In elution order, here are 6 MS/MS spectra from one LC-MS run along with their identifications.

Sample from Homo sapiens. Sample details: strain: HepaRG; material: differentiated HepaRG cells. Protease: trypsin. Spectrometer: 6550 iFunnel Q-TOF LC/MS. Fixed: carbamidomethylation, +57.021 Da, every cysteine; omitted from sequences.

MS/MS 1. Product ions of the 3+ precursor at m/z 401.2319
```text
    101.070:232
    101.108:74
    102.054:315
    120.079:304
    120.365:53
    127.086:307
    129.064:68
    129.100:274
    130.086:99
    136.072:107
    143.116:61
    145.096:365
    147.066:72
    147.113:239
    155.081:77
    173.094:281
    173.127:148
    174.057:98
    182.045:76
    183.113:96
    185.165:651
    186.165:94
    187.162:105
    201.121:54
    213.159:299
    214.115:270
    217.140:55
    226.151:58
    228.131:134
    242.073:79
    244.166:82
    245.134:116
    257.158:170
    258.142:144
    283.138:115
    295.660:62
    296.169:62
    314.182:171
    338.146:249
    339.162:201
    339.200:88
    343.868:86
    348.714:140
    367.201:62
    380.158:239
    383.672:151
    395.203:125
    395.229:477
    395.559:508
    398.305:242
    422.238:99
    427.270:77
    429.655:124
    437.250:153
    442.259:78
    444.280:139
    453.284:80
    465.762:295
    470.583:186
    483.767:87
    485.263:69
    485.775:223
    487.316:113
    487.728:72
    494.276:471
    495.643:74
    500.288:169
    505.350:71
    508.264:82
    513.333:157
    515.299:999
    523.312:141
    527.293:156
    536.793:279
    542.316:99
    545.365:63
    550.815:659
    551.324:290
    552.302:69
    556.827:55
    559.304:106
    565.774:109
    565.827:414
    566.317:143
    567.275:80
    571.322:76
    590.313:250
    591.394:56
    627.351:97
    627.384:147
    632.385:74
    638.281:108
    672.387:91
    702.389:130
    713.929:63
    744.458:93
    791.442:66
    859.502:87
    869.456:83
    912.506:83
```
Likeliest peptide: ATVNLLGEEKK, very likely
Peak annotations: {"147.113": "y1", "590.313": "y5", "295.660": "y5²⁺", "465.762": "y8²⁺", "515.299": "y9²⁺", "343.868": "y9³⁺", "565.827": "y10²⁺", "173.094": "b2", "130.086": "y1-NH3", "258.142": "y4-H2O²⁺", "912.506": "y8-H2O", "556.827": "y10-H2O²⁺", "155.081": "b2-H2O", "145.096": "a2", "244.166": "a3", "395.229": "p-H2O³⁺", "395.559": "p-NH3³⁺", "101.108": "imm. K", "102.054": "imm. E"}

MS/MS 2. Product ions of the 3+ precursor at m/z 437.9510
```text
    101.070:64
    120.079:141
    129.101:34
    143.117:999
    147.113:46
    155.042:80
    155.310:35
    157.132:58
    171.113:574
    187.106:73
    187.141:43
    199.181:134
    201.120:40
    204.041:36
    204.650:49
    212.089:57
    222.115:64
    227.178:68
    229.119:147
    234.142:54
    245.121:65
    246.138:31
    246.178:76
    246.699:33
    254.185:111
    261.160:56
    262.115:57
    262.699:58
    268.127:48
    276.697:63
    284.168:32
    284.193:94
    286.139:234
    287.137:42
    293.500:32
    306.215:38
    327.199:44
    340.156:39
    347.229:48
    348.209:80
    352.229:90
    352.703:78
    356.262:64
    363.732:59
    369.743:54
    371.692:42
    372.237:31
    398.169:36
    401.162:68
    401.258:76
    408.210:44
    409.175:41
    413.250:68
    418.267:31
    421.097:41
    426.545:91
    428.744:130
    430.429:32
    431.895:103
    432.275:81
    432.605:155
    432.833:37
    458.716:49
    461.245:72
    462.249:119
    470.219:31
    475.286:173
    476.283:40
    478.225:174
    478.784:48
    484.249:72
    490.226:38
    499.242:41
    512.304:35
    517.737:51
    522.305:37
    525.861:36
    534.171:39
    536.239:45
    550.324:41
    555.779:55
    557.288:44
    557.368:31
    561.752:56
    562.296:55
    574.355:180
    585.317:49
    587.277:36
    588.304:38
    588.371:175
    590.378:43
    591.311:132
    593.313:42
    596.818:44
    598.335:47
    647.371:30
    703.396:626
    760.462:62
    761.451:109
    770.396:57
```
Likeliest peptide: KKVPVSVNLLSK, very likely
Peak annotations: {"147.113": "y1", "234.142": "y2", "347.229": "y3", "574.355": "y5", "760.462": "y7", "478.784": "y9²⁺", "129.101": "b2²⁺", "356.262": "b3", "276.697": "b5²⁺", "369.743": "b7²⁺", "432.275": "p-NH3³⁺"}

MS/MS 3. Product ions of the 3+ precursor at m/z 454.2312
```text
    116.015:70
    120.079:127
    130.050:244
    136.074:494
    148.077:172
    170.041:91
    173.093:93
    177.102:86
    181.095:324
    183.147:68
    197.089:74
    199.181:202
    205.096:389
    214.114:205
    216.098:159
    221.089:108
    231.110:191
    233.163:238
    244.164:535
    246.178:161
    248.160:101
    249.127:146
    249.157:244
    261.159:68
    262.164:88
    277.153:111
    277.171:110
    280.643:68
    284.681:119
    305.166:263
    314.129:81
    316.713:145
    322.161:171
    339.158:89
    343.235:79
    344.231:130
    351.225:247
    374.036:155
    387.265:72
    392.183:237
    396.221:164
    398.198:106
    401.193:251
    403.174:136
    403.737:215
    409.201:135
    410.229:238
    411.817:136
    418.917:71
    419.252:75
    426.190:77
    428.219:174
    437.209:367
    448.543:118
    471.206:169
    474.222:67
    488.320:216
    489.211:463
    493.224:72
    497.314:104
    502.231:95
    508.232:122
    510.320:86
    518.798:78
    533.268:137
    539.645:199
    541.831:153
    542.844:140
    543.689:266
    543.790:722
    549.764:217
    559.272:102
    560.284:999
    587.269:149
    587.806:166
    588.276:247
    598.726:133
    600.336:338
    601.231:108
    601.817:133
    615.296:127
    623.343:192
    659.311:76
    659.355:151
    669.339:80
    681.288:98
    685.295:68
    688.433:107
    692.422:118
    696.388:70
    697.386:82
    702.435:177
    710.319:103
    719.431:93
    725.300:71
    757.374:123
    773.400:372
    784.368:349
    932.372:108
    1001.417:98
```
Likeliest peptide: LGGTCVNVGCVPK, very likely
Peak annotations: {"244.164": "y2", "343.235": "y3", "560.284": "y5", "280.643": "y5²⁺", "659.355": "y6", "773.400": "y7", "489.211": "b5", "588.276": "b6", "428.219": "y8-NH3²⁺", "508.232": "y9-NH3²⁺", "587.269": "y11-NH3²⁺", "615.296": "y12-H2O²⁺", "471.206": "b5-H2O", "685.295": "b7-NH3", "784.368": "b8-NH3", "1001.417": "b10-NH3", "216.098": "int(GGT)"}

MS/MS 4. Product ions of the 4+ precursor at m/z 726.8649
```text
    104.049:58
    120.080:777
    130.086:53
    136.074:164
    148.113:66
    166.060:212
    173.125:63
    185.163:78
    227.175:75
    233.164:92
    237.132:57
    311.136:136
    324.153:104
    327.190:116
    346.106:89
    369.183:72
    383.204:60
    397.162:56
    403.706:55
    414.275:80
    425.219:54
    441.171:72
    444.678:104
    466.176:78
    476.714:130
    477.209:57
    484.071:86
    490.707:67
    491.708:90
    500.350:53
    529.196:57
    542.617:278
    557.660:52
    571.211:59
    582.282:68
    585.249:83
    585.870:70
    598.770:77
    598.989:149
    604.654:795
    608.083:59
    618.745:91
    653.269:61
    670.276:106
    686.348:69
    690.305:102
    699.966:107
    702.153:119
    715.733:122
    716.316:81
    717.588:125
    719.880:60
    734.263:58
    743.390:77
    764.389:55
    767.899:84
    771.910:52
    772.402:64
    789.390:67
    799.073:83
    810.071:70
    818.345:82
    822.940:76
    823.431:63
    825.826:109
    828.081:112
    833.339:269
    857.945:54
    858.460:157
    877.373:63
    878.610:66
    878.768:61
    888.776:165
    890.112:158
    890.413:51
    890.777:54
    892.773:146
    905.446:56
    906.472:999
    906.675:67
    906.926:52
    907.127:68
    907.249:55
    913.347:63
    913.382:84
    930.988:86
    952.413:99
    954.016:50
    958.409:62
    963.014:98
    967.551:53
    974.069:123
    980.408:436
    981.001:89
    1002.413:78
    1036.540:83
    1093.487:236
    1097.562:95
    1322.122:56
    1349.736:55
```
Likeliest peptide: VHCCLYFIPATGHSLRPLDIEFMK, very likely
Peak annotations: {"425.219": "y3", "743.390": "y12²⁺", "771.910": "y13²⁺", "857.945": "y15²⁺", "906.472": "y16²⁺", "604.654": "y16³⁺", "963.014": "y17²⁺", "1036.540": "y18²⁺", "890.112": "y22³⁺", "237.132": "b2", "397.162": "b3", "670.276": "b5", "833.339": "b6", "980.408": "b7", "490.707": "b7²⁺", "1093.487": "b8", "130.086": "y1-NH3", "954.016": "y17-H2O²⁺", "952.413": "a7", "311.136": "int(YF)", "571.211": "int(HCCL)", "120.080": "imm. F", "136.074": "imm. Y"}

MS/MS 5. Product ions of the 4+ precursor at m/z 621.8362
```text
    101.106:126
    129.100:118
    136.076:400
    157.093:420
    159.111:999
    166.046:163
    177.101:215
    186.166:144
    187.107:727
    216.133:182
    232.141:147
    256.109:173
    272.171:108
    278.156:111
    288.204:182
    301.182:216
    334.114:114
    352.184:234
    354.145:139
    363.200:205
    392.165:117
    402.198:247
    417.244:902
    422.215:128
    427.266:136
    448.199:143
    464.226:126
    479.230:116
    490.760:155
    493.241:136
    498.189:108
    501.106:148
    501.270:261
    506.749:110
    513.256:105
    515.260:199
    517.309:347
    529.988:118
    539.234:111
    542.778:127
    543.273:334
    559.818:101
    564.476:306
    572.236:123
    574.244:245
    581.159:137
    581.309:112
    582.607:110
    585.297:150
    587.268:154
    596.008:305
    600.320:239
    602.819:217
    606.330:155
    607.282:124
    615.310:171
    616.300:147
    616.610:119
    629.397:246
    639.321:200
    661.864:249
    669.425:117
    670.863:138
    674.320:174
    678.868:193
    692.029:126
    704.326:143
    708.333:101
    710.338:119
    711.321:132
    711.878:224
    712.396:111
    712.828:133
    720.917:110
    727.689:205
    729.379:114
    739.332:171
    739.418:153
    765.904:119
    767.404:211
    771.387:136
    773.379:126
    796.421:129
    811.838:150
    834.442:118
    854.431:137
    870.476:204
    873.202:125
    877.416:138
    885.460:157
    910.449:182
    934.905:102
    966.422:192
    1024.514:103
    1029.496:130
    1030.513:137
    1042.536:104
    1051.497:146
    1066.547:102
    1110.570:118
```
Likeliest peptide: SVYAHFPINVVIQENGSLVEIR, very likely
Peak annotations: {"288.204": "y2", "417.244": "y3", "629.397": "y5", "678.868": "y12²⁺", "712.396": "y19³⁺", "187.107": "b2", "1029.496": "b9", "515.260": "b9²⁺", "670.863": "b12²⁺", "870.476": "y8-NH3", "506.749": "b9-NH3²⁺", "1110.570": "b10-H2O", "661.864": "b12-H2O²⁺", "159.111": "a2", "136.076": "imm. Y"}

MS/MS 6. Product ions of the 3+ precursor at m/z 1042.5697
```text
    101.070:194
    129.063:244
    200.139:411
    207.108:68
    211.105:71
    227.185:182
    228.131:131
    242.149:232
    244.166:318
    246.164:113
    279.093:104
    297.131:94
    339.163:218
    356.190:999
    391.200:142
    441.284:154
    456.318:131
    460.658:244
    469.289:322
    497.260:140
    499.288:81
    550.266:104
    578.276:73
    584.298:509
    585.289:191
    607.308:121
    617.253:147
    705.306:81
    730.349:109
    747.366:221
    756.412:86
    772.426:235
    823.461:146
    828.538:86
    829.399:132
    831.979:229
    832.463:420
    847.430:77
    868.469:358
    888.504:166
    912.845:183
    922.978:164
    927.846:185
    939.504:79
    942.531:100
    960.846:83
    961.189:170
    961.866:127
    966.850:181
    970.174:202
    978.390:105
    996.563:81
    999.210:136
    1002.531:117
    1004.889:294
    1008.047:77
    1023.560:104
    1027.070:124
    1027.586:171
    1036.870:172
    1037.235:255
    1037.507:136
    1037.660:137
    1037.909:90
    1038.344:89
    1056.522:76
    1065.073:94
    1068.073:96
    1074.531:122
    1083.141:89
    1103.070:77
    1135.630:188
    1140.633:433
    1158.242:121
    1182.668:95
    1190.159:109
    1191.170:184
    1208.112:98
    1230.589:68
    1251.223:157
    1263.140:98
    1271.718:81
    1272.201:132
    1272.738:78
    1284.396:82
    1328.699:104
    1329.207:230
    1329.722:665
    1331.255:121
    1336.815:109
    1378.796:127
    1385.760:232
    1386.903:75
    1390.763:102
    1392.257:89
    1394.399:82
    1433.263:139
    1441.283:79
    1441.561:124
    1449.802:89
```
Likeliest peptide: NLQLDYVDLYLIHFPVSVKPGEEVIPK, near certain
Peak annotations: {"244.166": "y2", "456.318": "y4", "868.469": "y8", "996.563": "y9", "1182.668": "y11", "1378.796": "y13", "831.979": "y15²⁺", "888.504": "y16²⁺", "1083.141": "y19²⁺", "1140.633": "y20²⁺", "1190.159": "y21²⁺", "1271.718": "y22²⁺", "1329.207": "y23²⁺", "1385.760": "y24²⁺", "1449.802": "y25²⁺", "228.131": "b2", "356.190": "b3", "584.298": "b5", "747.366": "b6", "1074.531": "b9", "922.978": "b15²⁺", "823.461": "y15-NH3²⁺", "1441.283": "y25-NH3²⁺", "211.105": "b2-NH3", "339.163": "b3-NH3", "730.349": "b6-NH3", "829.399": "b7-NH3", "1056.522": "b9-H2O", "1433.263": "b25-NH3²⁺", "200.139": "a2", "101.070": "imm. Q"}